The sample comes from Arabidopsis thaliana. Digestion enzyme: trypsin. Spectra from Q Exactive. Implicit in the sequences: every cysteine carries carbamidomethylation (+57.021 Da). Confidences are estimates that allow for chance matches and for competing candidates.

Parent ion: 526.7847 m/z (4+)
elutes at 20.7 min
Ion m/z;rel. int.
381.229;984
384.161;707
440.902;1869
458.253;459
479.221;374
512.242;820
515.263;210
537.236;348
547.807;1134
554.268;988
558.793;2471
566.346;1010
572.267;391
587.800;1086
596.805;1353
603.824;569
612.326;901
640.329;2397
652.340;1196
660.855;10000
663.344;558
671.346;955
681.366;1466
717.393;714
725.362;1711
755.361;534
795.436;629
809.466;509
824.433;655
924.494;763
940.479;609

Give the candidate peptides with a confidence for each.
1. EGQSIGVIPEGIDKN(deam)GKPHK [98%]

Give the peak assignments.
* 381.23 = y3
* 440.90 = y12^3
* 547.81 = y10^2
* 566.35 = y5
* 572.27 = b6
* 612.33 = y11^2
* 640.33 = PEGIDK internal
* 652.34 = y12-17^2
* 660.86 = y12^2
* 671.35 = b7
* 681.37 = y6
* 717.39 = y13^2
* 795.44 = y15^2
* 809.47 = y7
* 924.49 = y8

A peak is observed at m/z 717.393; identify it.
Ion y13^2 is the peak at m/z 717.393: the last 13 residues (IPEGIDKNGKPHK), charge 2+.

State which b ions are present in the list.
b6 and b7.